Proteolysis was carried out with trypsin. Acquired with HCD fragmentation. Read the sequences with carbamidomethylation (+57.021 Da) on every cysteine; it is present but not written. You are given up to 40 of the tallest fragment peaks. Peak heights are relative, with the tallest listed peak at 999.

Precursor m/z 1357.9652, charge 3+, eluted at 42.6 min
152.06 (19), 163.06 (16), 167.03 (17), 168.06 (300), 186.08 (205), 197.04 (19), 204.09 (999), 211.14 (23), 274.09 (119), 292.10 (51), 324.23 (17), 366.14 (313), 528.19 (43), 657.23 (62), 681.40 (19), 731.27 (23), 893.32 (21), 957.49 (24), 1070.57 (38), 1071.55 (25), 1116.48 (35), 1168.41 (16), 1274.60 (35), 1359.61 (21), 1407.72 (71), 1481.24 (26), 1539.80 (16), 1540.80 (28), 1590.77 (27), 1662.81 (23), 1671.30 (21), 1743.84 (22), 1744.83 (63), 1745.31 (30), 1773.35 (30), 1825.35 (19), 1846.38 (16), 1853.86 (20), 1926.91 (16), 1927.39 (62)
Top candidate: no reliable match